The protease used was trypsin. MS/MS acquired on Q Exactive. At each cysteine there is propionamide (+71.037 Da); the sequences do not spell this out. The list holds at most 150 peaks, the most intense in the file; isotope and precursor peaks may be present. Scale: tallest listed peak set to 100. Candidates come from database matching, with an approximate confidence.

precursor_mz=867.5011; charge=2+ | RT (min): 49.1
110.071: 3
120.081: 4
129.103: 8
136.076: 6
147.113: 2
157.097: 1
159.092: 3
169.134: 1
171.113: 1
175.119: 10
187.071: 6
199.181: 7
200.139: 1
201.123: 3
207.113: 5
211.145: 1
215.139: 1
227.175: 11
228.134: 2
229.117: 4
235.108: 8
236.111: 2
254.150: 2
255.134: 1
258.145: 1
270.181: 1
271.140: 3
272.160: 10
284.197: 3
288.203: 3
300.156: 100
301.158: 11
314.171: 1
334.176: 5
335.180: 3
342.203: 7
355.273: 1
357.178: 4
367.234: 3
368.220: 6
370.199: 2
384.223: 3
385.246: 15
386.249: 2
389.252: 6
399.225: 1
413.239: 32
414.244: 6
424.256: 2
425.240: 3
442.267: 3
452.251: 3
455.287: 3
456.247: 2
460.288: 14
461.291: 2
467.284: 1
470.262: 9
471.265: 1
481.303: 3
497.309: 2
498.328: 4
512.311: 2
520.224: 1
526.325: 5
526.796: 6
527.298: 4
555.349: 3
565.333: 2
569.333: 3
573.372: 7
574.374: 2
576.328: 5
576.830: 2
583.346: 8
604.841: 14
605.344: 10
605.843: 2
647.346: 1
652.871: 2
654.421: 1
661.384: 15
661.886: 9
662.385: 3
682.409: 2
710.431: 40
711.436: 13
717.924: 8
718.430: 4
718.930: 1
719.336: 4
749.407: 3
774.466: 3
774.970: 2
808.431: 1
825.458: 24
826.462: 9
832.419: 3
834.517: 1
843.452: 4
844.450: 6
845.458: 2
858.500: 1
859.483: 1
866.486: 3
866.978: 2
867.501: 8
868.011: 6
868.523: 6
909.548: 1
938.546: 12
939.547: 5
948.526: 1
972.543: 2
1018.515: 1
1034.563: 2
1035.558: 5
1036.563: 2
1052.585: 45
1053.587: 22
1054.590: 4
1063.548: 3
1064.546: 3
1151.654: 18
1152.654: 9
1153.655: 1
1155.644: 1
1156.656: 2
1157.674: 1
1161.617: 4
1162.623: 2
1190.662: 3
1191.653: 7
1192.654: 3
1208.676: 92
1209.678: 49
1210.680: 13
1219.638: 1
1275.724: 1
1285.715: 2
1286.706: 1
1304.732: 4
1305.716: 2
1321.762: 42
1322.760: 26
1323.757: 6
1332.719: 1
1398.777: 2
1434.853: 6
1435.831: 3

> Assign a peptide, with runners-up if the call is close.
ADLLLGVNIDHIATLR
Estimated confidence: near certain

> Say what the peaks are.
immonium H (110.071); int GV-CO (129.103); int GV (157.097); int LG (171.113); y1 (175.119); b2 (187.071); int LL-CO (199.181); int NI-CO (200.139); int DL-CO (201.123); int TL (215.139); int LL (227.175); int NI (228.134); int DL (229.117); int LGV (270.181); int GVN (271.140); a3 (272.160); int LLG (284.197); y2 (288.203); b3 (300.156); b3 isotope (301.158); int DLL (342.203); int LGVN (384.223); a4 (385.246); a4 isotope (386.249); y3 (389.252); b4 (413.239); b4 isotope (414.244); int DLLL (455.287); y4 (460.288); y4 isotope (461.291); a5 (498.328); b5 (526.325); y9++ (526.796); y9++ isotope (527.298); a6 (555.349); b6-H2O (565.333); y5 (573.372); y5 isotope (574.374); y10++ (576.328); y10++ isotope (576.830); b6 (583.346); y11++ (604.841); y11++ isotope (605.344); y11++ 2nd isotope (605.843); y12-NH3++ (652.871); a7 (654.421); y12++ (661.384); y12++ isotope (661.886); y12++ 2nd isotope (662.385); b7 (682.409); y6 (710.431); y6 isotope (711.436); y13++ (717.924); y13++ isotope (718.430); y13++ 2nd isotope (718.930); y14++ (774.466); y14++ isotope (774.970); y7-NH3 (808.431); y7 (825.458); y7 isotope (826.462); prec-H2O++ (858.500); prec++ (867.501); b9 (909.548); y8 (938.546); y8 isotope (939.547); y9-NH3 (1035.558); y9-NH3 isotope (1036.563); y9 (1052.585); y9 isotope (1053.587); y9 2nd isotope (1054.590); y10 (1151.654); y10 isotope (1152.654); y10 2nd isotope (1153.655); b11 (1161.617); b11 isotope (1162.623); y11-H2O (1190.662); y11-NH3 (1191.653); y11-NH3 isotope (1192.654); y11 (1208.676); y11 isotope (1209.678); y11 2nd isotope (1210.680); y12-NH3 (1304.732); y12 (1321.762); y12 isotope (1322.760); y12 2nd isotope (1323.757); y13 (1434.853)

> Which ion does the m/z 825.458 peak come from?
The ion observed at m/z 825.458 is y7. It represents the last 7 residues (DHIATLR), charge 1+.

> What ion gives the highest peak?
The peak at m/z 300.156 comes from b3, that is, the first 3 residues (ADL), charge 1+.

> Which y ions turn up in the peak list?
y1, y2, y3, y4, y5, y6, y7, y8, y9, y10, y11, y12, y13 and y14.